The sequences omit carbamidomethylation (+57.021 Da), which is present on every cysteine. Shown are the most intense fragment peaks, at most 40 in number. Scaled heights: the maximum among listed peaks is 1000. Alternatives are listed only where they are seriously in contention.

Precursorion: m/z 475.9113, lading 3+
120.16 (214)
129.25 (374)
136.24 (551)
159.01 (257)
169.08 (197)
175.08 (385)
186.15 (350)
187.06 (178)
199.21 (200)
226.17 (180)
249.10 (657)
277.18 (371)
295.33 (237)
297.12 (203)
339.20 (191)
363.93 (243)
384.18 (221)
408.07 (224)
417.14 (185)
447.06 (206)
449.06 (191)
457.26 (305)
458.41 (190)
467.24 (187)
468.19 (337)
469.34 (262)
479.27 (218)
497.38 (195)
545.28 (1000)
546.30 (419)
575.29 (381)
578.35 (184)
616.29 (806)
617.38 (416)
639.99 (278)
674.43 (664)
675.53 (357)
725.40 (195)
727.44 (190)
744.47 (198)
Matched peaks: 545.28 y5; 616.29 y6; 546.30 y5 M+1; 617.38 y6 M+1; 175.08 y1; 159.01 b2; 384.18 b5; 479.27 b6-H2O; 744.47 y7; 497.38 b6; 417.14 y3
Best candidate: ASGPAIGQQAAGQNR
Chance of being right: 99%
Mods: none; Formula: C57H96N22O21; Monoisotopic mass: 1424.7120 Da; Error: +0.0 ppm; Share of listed intensity explained: 34%; Bonds covered: 8 of 14; Protein: Putative NADH dehydrogenase (Ubiquinone) 1 alpha subcomplex (TK0001_4682, A0A2N9AVD7); Residues: 366-380; Taxon: Methylorubrum extorquens

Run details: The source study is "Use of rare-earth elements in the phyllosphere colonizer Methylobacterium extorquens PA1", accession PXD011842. Species: Methylorubrum extorquens PA1. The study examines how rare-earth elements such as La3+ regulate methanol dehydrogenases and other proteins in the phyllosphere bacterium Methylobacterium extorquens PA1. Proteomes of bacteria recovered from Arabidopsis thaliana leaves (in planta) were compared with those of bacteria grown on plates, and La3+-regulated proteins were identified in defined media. Conditions of this sample: strain: PA1; material: bacterial cells. The proteins had been digested by trypsin. Tandem mass spectra were obtained on Orbitrap Fusion by means of HCD fragmentation. Fragment masses are of low resolution, good to about 0.5 m/z.